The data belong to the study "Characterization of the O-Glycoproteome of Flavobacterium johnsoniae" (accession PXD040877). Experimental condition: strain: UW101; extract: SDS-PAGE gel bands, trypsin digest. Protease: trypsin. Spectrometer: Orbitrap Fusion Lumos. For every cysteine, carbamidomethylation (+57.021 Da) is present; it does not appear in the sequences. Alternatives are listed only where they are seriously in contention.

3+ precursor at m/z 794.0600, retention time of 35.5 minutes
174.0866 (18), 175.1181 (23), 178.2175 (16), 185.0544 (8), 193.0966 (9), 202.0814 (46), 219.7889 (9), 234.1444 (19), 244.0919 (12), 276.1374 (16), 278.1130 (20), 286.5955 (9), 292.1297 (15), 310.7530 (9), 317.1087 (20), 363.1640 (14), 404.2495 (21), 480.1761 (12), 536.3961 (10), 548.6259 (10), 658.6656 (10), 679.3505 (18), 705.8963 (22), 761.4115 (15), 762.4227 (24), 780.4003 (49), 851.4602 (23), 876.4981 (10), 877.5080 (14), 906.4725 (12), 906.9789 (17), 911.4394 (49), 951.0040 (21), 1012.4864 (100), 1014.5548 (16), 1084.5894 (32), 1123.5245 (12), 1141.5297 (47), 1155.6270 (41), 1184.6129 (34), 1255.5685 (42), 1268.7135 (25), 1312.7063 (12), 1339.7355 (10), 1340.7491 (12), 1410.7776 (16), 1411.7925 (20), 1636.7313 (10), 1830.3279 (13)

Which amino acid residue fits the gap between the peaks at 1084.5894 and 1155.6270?
The gap comes to 71.0376. The residue that fits is alanine (A), residue mass 71.0371.

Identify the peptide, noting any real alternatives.
NSDYAQYQAAIAAHKEISIMR (prob. 99%)

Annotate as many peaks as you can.
174.0866 [a2]; 175.1181 [y1]; 185.0544 [b2-NH3]; 202.0814 [b2]; 317.1087 [b3]; 363.1640 [int. YAQ]; 480.1761 [b4]; 705.8963 [y13++]; 761.4115 [y14-NH3++]; 851.4602 [y15++]; 876.4981 [y7]; 906.4725 [y16-H2O++]; 906.9789 [y16-NH3++]; 951.0040 [y17++]; 1084.5894 [y9]; 1155.6270 [y10]; 1268.7135 [y11]; 1339.7355 [y12]; 1340.7491 [y12 iso1]; 1410.7776 [y13]; 1411.7925 [y13 iso1]
Probably co-isolated: LGYNETMTNNYLR, 2+, precursor 794.87. Ions: 679.3505 [y5]; 780.4003 [y6]; 911.4394 [y7]; 1012.4864 [y8]; 1141.5297 [y9]; 1255.5685 [y10]